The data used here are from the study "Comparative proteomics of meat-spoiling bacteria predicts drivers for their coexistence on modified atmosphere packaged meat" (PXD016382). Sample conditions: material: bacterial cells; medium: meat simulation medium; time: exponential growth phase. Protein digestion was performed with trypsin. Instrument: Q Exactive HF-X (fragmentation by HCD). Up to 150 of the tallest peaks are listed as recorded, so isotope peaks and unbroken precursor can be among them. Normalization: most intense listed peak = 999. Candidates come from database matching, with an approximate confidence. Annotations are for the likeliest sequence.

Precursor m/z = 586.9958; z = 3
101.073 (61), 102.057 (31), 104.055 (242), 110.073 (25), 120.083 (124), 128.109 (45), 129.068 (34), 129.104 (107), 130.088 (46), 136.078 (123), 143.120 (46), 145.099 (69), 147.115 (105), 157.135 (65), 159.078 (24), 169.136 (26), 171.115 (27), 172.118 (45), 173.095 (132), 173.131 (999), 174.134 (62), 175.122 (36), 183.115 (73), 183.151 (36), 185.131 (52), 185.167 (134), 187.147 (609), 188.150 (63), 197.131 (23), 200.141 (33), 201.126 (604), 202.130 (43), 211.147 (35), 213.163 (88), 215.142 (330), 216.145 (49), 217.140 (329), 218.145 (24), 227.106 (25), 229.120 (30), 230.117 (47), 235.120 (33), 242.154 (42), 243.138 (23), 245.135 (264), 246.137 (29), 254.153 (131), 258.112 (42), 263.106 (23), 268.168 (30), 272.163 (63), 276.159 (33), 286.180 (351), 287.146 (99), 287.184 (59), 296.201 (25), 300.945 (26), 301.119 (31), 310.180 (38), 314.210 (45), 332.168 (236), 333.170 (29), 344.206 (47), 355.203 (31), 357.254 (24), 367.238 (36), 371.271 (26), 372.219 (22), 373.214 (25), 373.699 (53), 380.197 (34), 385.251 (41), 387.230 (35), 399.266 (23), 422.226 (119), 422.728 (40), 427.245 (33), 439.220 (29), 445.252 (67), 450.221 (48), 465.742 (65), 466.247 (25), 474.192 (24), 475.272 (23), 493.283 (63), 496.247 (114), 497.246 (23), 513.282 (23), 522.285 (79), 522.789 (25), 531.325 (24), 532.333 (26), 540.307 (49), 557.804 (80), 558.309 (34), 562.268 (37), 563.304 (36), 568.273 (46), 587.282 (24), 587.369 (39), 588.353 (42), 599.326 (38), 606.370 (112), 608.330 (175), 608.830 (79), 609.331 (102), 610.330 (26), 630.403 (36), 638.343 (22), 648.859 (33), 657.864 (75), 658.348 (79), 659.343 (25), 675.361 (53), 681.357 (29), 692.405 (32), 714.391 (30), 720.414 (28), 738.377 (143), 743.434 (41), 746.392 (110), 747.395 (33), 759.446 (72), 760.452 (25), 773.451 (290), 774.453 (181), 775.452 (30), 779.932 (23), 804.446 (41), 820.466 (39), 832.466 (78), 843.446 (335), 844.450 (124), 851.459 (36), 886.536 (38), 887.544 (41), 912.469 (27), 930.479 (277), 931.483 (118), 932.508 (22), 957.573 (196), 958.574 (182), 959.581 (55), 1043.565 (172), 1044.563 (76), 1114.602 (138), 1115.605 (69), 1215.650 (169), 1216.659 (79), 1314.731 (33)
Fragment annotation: imm(E) = 102.057 | imm(M) = 104.055 | imm(H) = 110.073 | y1-H2O = 129.104 | y1-NH3 = 130.088 | imm(Y) = 136.078 | int IG-CO = 143.120 | int TA-CO = 145.099 | y1 = 147.115 | int AL-CO = 157.135 | int IG = 171.115 | int TA = 173.095 | a2 = 173.131 | a2 iso1 = 174.134 | b2-H2O = 183.115 | int AL = 185.131 | int LV-CO = 185.167 | b2 = 201.126 | b2 iso1 = 202.130 | int LV = 213.163 | int LM-CO = 217.140 | int LM-CO iso1 = 218.145 | int PH = 235.120 | int LM = 245.135 | int LM iso1 = 246.137 | int VTA-H2O = 254.153 | int TAL-H2O = 268.168 | int VTA = 272.163 | y2 = 276.159 | int TAL = 286.180 | int TAL iso1 = 287.184 | int LVT-H2O = 296.201 | int LVT = 314.210 | b3 = 332.168 | b3 iso1 = 333.170 | int MLV = 344.206 | int TALS = 373.214 | y6 2+ = 373.699 | int LVTA = 385.251 | y7 2+ = 422.226 | y7 2+ iso1 = 422.728 | b4-H2O = 427.245 | y3 = 439.220 | b4 = 445.252 | y8 2+ = 465.742 | y8 2+ iso1 = 466.247 | y4 = 496.247 | y4 iso1 = 497.246 | y9-H2O 2+ = 513.282 | y9 2+ = 522.285 | y9 2+ iso1 = 522.789 | y10 2+ = 557.804 | y10 2+ iso1 = 558.309 | y11-H2O 2+ = 599.326 | y11 2+ = 608.330 | y11 2+ iso1 = 608.830 | y11 2+ iso2 = 609.331 | y12-H2O 2+ = 648.859 | y12 2+ = 657.864 | y6 = 746.392 | y6 iso1 = 747.395 | y14 2+ = 779.932 | y7 = 843.446 | y7 iso1 = 844.450 | y8-H2O = 912.469 | y8 = 930.479 | y8 iso1 = 931.483 | y9 = 1043.565 | y9 iso1 = 1044.563 | y10 = 1114.602 | y10 iso1 = 1115.605 | y11 = 1215.650 | y11 iso1 = 1216.659 | y12 = 1314.731
Hits:
1. SLMLVTALSPHIGYEK: 99%
Modified residues: none
Formula: C80H131N19O23S
Precursor error: +15.3 ppm
Matched intensity: 63%
Bond coverage: 13 of 15
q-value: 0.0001
Protein's organism: Carnobacterium maltaromaticum